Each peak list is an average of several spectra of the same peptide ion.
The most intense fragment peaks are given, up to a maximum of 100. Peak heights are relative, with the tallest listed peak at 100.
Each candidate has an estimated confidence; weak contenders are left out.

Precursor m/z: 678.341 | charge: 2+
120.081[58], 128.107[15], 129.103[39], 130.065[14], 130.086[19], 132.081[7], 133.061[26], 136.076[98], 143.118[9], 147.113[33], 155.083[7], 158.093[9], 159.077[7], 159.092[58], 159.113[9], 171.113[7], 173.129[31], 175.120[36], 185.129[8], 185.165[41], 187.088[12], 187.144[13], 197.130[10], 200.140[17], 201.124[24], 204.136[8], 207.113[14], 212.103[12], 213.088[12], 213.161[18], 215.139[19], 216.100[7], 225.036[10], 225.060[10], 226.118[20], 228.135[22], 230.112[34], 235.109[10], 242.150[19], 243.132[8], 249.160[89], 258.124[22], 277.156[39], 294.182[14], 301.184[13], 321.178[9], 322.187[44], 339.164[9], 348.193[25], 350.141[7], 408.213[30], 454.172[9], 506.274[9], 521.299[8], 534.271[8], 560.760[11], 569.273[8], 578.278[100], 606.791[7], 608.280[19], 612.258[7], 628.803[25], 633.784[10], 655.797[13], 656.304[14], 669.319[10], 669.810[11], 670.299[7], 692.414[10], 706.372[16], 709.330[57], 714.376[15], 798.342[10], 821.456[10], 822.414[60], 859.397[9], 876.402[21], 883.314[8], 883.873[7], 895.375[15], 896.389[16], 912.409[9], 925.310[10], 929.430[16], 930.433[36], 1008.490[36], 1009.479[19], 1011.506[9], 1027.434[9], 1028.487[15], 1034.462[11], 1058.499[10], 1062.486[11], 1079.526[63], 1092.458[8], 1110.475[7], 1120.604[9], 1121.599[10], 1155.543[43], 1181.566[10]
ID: YIAWITGNDFR
Confidence: near certain, 99%
PTMs: none; Theoretical neutral mass: 1354.6670 Da; Intensity explained: 37%; Protein match: Murein hydrolase activator NlpD (nlpD, P0ADA3); Position in protein: 133-143; Order not shown by the fragments: Y1-I2, G7-D9
Fragment assignments: 175.120 is y1, 322.187 is y2, 608.280 is y5, 709.330 is y6, 822.414 is y7, 1008.490 is y8, 1079.526 is y9, 277.156 is b2, 348.193 is b3, 534.271 is b4, 1181.566 is b10, 158.093 is y1-NH3, 249.160 is a2, 506.274 is a4, 120.081 is imm F, 136.076 is imm Y, 159.092 is imm W, 1009.479 is y8+i

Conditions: The sample originates from Escherichia coli. The method of fragmentation was HCD.